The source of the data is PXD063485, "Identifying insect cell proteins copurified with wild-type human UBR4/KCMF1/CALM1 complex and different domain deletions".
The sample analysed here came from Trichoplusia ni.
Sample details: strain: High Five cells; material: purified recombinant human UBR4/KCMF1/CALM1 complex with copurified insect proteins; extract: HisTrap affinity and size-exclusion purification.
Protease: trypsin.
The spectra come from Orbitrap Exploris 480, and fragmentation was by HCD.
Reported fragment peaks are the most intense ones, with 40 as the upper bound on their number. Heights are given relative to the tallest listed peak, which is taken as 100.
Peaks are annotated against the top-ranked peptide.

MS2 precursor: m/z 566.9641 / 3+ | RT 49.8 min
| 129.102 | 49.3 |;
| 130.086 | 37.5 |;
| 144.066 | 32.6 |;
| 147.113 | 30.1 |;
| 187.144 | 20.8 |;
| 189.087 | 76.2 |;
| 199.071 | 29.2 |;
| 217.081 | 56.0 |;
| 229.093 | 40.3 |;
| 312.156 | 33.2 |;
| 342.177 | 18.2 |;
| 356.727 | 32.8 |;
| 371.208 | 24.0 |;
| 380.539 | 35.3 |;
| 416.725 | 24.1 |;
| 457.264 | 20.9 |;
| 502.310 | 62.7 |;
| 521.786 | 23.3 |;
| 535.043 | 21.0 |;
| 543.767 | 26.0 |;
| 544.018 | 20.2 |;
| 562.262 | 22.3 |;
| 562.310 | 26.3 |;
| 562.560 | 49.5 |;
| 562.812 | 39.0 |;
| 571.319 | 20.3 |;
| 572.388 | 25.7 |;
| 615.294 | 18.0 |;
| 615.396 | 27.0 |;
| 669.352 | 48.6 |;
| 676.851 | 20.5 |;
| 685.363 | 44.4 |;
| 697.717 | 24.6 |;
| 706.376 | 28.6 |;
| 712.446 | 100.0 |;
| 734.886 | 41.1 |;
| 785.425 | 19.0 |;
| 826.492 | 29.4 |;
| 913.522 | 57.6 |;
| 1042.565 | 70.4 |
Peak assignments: [(147.113, "y1+"), (502.310, "y4+"), (615.396, "y5+"), (712.446, "y6+"), (356.727, "y6++"), (826.492, "y7+"), (913.522, "y8+"), (457.264, "y8++"), (1042.565, "y9+"), (521.786, "y9++"), (571.319, "y10++"), (685.363, "y12++"), (217.081, "b2+"), (129.102, "y1-H2O+"), (130.086, "y1-NH3+"), (562.310, "y10-H2O++"), (562.812, "y10-NH3++"), (676.851, "y12-NH3++"), (199.071, "b2-H2O+"), (312.156, "b3-H2O+"), (189.087, "a2+"), (229.093, "int(NN)"), (342.177, "int(LNN)")]
Proposed peptides:
1) DTLNNVESNPIAQRK 99%
Modifications: none
Elemental formula: C70H119N23O26
Calculated mass: 1697.8697 Da
Precursor mass error: +0.5 ppm
Matched intensity: 66%
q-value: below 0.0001
Source protein: Remodeling and spacing factor 1-like (LOC113497447, A0A7E5VXF6)
Protein positions: 685-699
Observed mass: 1697.870 Da